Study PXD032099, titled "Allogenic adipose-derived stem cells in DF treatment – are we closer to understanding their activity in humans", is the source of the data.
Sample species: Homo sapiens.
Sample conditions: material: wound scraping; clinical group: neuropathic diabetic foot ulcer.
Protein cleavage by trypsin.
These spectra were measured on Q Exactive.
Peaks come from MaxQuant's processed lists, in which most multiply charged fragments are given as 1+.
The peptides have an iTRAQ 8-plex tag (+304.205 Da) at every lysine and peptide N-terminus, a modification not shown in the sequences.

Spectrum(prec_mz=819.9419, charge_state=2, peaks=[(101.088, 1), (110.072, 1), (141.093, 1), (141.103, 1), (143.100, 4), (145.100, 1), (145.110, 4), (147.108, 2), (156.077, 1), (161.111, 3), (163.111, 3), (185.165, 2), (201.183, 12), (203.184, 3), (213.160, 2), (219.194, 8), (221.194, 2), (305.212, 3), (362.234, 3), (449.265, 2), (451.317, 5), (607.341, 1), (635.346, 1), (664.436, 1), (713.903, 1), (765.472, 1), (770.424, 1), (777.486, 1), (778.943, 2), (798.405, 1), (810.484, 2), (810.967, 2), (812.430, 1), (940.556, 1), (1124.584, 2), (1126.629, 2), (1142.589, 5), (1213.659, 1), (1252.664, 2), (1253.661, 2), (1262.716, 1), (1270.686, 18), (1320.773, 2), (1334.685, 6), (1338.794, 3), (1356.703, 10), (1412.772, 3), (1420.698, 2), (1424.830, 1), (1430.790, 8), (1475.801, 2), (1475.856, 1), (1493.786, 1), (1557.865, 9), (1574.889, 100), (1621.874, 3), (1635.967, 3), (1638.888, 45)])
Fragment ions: {"451.317": "y1 +K", "362.234": "b1 +G", "449.265": "b2 +S", "635.346": "b3 +W", "798.405": "b4 +Y", "777.486": "y4-CH4SO", "940.556": "y5-CH4SO", "1126.629": "y6-CH4SO", "1213.659": "y7-CH4SO", "1638.888": "prec", "305.212": "tag ion"}
Suggested sequence: GSWYSM[+15.9949]RK
ID confidence: 0.90
Elemental formula: C59[13C]14H115N19[15N]2O19S
Calculated mass: 1637.8809 Da
Share of listed intensity explained: 21%
Bond coverage: 5 of 7
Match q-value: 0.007
Protein: Fibrinogen beta chain (FGB, P02675)
Location: 472-479
Protein's organism: Homo sapiens
Measured neutral mass: 1637.869 Da
Stretches of unproven order: S5-R7